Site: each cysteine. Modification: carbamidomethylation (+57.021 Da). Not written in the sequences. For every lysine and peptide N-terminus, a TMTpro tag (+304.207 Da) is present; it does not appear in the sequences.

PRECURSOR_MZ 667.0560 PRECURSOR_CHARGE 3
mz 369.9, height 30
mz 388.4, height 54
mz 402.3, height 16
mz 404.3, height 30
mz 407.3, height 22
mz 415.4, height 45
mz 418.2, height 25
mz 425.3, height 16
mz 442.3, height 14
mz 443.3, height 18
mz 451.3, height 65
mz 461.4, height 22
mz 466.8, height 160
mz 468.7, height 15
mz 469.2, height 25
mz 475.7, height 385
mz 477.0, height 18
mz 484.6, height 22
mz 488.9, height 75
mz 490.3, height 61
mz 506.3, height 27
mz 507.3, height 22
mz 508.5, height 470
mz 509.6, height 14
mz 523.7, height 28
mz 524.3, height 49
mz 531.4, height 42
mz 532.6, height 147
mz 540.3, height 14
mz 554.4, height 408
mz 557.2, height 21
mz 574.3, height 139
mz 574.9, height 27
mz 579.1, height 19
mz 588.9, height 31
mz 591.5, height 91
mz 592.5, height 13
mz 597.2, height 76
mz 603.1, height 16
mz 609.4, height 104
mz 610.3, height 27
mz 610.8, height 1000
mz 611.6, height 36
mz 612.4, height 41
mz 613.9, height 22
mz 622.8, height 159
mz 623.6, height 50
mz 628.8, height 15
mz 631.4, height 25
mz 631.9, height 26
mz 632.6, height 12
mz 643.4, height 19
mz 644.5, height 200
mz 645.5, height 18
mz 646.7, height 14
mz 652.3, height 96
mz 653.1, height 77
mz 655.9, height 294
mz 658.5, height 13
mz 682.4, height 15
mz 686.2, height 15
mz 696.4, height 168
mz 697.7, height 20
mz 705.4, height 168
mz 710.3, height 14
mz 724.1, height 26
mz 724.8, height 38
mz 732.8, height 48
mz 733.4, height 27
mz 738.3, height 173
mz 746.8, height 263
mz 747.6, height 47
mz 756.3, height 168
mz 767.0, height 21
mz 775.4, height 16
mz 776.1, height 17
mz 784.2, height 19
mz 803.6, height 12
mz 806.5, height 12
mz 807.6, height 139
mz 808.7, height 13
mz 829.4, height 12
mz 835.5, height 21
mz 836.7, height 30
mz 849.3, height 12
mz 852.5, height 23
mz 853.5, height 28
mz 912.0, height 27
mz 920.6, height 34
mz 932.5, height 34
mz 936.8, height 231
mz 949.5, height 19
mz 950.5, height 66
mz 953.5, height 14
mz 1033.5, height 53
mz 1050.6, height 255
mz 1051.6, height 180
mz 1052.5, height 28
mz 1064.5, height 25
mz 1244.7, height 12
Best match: no peptide assigned
Neutral mass: 1998.146 Da

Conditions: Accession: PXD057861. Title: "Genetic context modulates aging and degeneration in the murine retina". The specimen is from Mus musculus. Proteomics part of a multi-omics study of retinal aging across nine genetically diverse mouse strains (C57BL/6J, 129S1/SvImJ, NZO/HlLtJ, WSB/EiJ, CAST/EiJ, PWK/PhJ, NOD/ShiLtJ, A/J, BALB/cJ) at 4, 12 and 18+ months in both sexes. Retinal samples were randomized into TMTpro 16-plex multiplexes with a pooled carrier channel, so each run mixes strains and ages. Conditions of this sample: material: retina; mixed conditions: nine mouse strains at 4, 12 and 18 months, both sexes, plus pooled carrier channel. Digestion: trypsin. Acquired on Orbitrap Eclipse with CID. Expect fragment mass errors of up to 0.5 m/z.